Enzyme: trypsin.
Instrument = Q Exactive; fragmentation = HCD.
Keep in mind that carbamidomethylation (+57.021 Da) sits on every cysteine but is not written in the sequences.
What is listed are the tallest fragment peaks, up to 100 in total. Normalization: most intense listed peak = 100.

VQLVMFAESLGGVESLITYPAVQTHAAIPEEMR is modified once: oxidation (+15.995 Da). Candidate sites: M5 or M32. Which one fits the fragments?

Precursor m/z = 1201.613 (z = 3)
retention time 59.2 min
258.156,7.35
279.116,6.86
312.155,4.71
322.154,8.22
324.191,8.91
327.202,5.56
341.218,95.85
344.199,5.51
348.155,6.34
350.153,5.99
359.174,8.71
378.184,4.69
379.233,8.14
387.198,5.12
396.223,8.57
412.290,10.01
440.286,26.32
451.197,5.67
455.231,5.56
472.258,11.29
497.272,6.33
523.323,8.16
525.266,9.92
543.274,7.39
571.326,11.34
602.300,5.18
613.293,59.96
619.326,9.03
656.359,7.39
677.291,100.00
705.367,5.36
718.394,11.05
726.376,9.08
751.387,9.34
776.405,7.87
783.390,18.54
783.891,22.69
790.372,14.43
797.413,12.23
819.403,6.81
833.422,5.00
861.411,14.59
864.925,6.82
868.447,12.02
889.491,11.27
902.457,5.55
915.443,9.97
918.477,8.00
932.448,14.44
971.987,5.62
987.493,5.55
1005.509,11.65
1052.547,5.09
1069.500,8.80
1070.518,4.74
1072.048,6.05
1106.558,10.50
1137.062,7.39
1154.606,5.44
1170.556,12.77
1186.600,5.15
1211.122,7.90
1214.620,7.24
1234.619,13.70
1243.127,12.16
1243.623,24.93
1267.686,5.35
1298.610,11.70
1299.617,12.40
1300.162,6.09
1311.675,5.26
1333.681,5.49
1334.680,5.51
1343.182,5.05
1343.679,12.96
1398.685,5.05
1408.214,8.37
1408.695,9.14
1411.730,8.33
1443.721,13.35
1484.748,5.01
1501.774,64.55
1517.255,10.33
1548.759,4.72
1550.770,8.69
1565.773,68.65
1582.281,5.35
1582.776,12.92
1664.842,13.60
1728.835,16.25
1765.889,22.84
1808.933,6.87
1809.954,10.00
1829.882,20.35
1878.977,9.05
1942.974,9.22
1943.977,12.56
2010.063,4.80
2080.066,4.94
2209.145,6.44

ion(s): y_5+ at 677.291, y_14+ at 1565.773 and y_16+ at 1829.882 | fits: M32 | does not fit: M5. Modified at M32: VQLVMFAESLGGVESLITYPAVQTHAAIPEEM[+15.9949]R.

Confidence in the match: 99%
Annotation: {"258.156": "y_2-CH4SO+", "279.116": "internal-MF", "322.154": "y_2+", "324.191": "b_3-NH3+", "327.202": "internal-LGGV", "341.218": "b_3+", "344.199": "internal-LVM", "348.155": "internal-FAE", "350.153": "internal-MFA", "378.184": "internal-VMF", "387.198": "y_3-CH4SO+", "396.223": "internal-PAVQ", "412.290": "a_4+", "440.286": "b_4+", "451.197": "y_3+", "472.258": "internal-QLVM", "497.272": "internal-PAVQT", "571.326": "b_5+", "613.293": "y_5-CH4SO+", "677.291": "y_5+", "718.394": "b_6+", "726.376": "y_6-CH4SO+", "751.387": "y_14-CH4SO++", "783.390": "y_14++", "783.891": "y_14++ M+1", "790.372": "y_6+", "797.413": "y_7-CH4SO+", "861.411": "y_7+", "864.925": "y_15++", "868.447": "y_8-CH4SO+", "915.443": "y_16++", "918.477": "b_8+", "932.448": "y_8+", "971.987": "y_17++", "987.493": "b_9-H2O+", "1005.509": "b_9+", "1069.500": "y_9+", "1072.048": "y_19++", "1106.558": "y_10-CH4SO+", "1170.556": "y_10+", "1211.122": "y_23-CH4SO++", "1214.620": "y_22++", "1234.619": "y_23-NH3++", "1243.127": "y_23++", "1243.623": "y_23++ M+1", "1298.610": "y_11+", "1299.617": "y_11+ M+1", "1333.681": "y_12-CH4SO+", "1334.680": "y_25-NH3++", "1343.182": "y_25++", "1343.679": "y_25++ M+1", "1398.685": "y_26-H2O++", "1443.721": "b_14-NH3+", "1501.774": "y_14-CH4SO+", "1548.759": "y_14-NH3+", "1565.773": "y_14+", "1582.281": "y_29++", "1582.776": "y_29++ M+1", "1664.842": "y_15-CH4SO+", "1728.835": "y_15+", "1765.889": "y_16-CH4SO+", "1829.882": "y_16+", "1878.977": "y_17-CH4SO+", "1942.974": "y_17+", "1943.977": "y_17+ M+1"}